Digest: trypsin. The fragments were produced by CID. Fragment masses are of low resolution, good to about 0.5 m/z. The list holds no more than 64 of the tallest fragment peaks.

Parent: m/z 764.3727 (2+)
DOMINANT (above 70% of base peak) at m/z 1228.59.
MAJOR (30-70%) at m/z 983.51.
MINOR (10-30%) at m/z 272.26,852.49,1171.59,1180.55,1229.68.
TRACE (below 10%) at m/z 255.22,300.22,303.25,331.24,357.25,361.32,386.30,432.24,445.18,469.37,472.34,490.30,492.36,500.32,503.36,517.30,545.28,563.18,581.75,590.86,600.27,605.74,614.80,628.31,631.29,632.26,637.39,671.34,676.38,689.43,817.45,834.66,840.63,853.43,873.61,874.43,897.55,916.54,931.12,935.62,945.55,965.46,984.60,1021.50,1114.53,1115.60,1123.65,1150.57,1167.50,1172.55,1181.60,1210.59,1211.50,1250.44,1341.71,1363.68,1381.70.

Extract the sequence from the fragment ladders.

For the precursor at m/z 764.3727 in charge state 2+, the neutral mass is 1526.731 Da.

From the C-terminus, the y series, with water plus one proton (19.018) as its origin:
y 361.32: +342.30 = a gap, perhaps R + W
y 490.30: +128.98 = E
y 637.39: +147.09 = F
y 852.49: +215.10 = a gap, perhaps K/Q + S, or N + T
y 983.51: +131.02 = M
y 1114.53: +131.02 = M
y 1171.59: +57.06 = G
y 1228.59: +57.00 = G
y 1341.71: +113.12 = L/I
End of the y ladder to MH+: 186.03 = W

b ions read from the N-terminal end; the starting point is a proton (1.007):
b2 300.22: +299.21 = a gap, perhaps L/I + W
b3 357.25: +57.03 = G
b5 545.28: +188.03 = a gap, perhaps G + M, or S + T
b6 676.38: +131.10 = M
b 1167.50: +491.12 = a gap (residues unknown)
b 1381.70: +214.20 = a gap, perhaps D + V, or L/I + T
MH+ less water exceeds the last b ion by 128.03, corresponding to K/Q

Combined: WLGGMM[gap 215.10]FE[gap 214.20](K/Q). These steps give only the mass of each gap. L is written for L/I.

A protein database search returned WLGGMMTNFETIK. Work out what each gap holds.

215.10: TN, 215.091 by calculation
214.20: TI, 214.132 by calculation
Its calculated mass is 1526.726 Da, and the precursor gives 1526.731.

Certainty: 0.99
Fragment matches:
272.26,a2
300.22,b2
357.25,b3
361.32,y3
490.30,y4
517.30,a5
545.28,b5
637.39,y5
671.34,y12^2+
676.38,b6
852.49,y7
853.43,y7 isotope
874.43,b8-NH3
965.46,y8-H2O
983.51,y8
984.60,y8 isotope
1114.53,y9
1115.60,y9 isotope
1167.50,b10
1171.59,y10
1172.55,y10 isotope
1210.59,y11-H2O
1228.59,y11
1229.68,y11 isotope
1341.71,y12
1363.68,b12-H2O
1381.70,b12